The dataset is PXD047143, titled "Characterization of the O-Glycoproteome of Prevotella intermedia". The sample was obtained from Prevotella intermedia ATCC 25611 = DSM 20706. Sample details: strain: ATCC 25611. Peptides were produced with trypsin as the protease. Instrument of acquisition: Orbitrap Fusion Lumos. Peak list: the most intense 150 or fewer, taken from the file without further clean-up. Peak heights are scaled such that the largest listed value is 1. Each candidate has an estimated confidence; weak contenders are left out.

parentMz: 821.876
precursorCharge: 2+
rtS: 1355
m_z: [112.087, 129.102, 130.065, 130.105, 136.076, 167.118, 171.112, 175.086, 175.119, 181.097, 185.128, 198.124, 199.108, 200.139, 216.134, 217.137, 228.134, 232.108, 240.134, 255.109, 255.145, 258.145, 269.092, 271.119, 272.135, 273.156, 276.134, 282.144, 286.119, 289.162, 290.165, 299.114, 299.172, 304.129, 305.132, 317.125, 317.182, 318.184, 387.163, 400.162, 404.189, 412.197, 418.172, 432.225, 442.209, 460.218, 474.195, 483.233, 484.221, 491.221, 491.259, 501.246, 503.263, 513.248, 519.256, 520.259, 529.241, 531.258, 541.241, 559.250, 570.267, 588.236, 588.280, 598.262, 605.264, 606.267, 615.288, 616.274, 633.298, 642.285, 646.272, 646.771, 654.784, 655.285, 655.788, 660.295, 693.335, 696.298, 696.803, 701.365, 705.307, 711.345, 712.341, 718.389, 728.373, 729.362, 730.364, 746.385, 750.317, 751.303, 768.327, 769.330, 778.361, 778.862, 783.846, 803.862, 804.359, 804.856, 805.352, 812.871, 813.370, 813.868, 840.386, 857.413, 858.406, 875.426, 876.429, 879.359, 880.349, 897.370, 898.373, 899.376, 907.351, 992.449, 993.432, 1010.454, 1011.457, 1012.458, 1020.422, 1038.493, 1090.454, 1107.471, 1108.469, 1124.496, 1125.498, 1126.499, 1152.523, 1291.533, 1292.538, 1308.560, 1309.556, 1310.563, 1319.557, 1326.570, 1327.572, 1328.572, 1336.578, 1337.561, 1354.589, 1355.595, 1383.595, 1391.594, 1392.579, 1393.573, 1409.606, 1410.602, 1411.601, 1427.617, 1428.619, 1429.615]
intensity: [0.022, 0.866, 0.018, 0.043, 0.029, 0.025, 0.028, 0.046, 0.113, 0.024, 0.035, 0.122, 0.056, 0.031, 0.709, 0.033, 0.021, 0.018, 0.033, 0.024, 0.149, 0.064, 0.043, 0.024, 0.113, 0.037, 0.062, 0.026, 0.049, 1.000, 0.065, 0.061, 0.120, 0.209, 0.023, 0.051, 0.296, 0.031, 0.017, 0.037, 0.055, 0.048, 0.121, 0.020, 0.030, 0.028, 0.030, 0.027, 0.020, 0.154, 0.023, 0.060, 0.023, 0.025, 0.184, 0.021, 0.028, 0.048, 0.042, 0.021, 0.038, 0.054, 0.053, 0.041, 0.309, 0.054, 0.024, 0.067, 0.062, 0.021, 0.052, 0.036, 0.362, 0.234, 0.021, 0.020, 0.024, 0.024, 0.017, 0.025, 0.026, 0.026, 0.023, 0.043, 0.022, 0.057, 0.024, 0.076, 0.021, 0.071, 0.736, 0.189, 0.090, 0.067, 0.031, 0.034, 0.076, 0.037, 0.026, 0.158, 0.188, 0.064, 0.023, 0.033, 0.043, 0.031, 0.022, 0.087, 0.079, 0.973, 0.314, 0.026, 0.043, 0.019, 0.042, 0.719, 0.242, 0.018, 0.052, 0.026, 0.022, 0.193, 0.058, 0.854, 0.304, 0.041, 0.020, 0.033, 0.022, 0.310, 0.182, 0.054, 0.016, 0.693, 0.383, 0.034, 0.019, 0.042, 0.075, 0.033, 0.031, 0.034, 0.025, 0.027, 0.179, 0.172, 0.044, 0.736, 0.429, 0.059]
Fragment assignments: 175.119 y1, 289.162 y2, 404.189 y3, 491.221 y4, 605.264 y5, 768.327 y6, 897.370 y7, 1010.454 y8, 1124.496 y9, 1326.570 y10, 1427.617 y11, 778.361 y12^2, 216.134 b2, 317.182 b3, 519.256 b4, 633.298 b5, 746.385 b6, 875.426 b7, 1038.493 b8, 1152.523 b9, 1354.589 b11, 272.135 y2-NH3, 387.163 y3-NH3, 474.195 y4-NH3, 588.236 y5-NH3, 750.317 y6-H2O, 751.303 y6-NH3, 879.359 y7-H2O, 880.349 y7-NH3, 992.449 y8-H2O, 993.432 y8-NH3, 1107.471 y9-NH3, 1308.560 y10-H2O, 654.784 y10-H2O^2, 1409.606 y11-H2O, 705.307 y11-H2O^2, 198.124 b2-H2O, 199.108 b2-NH3, 299.172 b3-H2O, 501.246 b4-H2O, 615.288 b5-H2O, 616.274 b5-NH3, 728.373 b6-H2O, 729.362 b6-NH3, 857.413 b7-H2O, 858.406 b7-NH3, 1336.578 b11-H2O, 1337.561 b11-NH3, 491.259 a4, 718.389 a6, 812.871 precursor-H2O^2, 813.370 precursor-NH3^2, 200.139 int NL-CO, 228.134 int NL, 276.134 int TW(ox)-CO, 286.119 int TW(ox)-H2O, 304.129 int TW(ox), 317.125 int W(ox)N, 400.162 int TW(ox)N-H2O, 418.172 int TW(ox)N, 432.225 int KTW(ox), 531.258 int TW(ox)NL, 559.250 int W(ox)NLE, 112.087 immonium R-NH3, 136.076 immonium Y, 217.137 b2 isotope, 290.165 y2 isotope, 305.132 int TW(ox) isotope, 318.184 b3 isotope, 520.259 b4 isotope, 606.267 y5 isotope, 655.285 y10-H2O^2 isotope, 655.788 y10-H2O^2 2nd isotope, 730.364 b6-NH3 isotope, 769.330 y6 isotope, 778.862 y12^2 isotope, 813.868 precursor-NH3^2 isotope, 876.429 b7 isotope, 898.373 y7 isotope, 899.376 y7 2nd isotope, 1011.457 y8 isotope, 1012.458 y8 2nd isotope, 1108.469 y9-NH3 isotope, 1125.498 y9 isotope, 1126.499 y9 2nd isotope, 1309.556 y10-H2O isotope, 1310.563 y10-H2O 2nd isotope, 1327.572 y10 isotope, 1328.572 y10 2nd isotope, 1355.595 b11 isotope, 1410.602 y11-H2O isotope, 1411.601 y11-H2O 2nd isotope, 1428.619 y11 isotope, 1429.615 y11 2nd isotope
Potential peptides: {"SKTW(ox)NLEYNSDNR": 0.90}
Elemental formula: C69H103N21O26
Matched intensity: 84%
Bonds covered: 12 of 12
Stretches of unproven order: none